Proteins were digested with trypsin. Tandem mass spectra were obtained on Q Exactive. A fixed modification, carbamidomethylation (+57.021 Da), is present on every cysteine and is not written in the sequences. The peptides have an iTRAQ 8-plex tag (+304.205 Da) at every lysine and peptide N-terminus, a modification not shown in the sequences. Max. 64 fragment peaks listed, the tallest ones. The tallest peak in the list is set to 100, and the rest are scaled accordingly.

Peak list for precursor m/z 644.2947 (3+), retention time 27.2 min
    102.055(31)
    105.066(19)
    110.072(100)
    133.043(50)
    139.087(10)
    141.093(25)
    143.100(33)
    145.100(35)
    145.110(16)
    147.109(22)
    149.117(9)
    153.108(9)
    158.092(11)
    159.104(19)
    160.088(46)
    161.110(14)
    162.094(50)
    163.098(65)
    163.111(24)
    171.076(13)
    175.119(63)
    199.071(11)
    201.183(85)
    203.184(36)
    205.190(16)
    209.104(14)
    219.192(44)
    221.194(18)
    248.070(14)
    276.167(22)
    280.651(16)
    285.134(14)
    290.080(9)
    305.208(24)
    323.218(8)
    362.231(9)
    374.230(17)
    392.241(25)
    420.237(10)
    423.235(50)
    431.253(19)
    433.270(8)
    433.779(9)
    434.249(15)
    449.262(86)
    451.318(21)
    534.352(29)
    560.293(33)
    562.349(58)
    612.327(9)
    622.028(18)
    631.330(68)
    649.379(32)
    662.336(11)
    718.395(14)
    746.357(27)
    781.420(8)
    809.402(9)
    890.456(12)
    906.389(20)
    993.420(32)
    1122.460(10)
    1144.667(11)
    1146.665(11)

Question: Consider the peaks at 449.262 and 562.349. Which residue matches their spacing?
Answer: A difference of 113.087 is observed; it matches leucine or isoleucine (L/I), residue mass 113.084.

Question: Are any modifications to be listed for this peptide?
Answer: No, none to report.

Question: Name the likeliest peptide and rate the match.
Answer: SGLSCESCDAHFTR
Estimated probability: 99%

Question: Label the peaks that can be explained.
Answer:
imm. E 102.055
imm. H 110.072
imm. C(cam) 133.043
y1-NH3 158.092
y1 175.119
int AH 209.104
int SC 248.070
y2 276.167
y4^2 280.651
int HF 285.134
int CE 290.080
b1 392.241
y3 423.235
b2-H2O 431.253
b2 449.262
a3 534.352
y4 560.293
b3 562.349
y5 631.330
b4 649.379
y6 746.357
a5 781.420
b5 809.402
y7 906.389
y8 993.420
y9 1122.460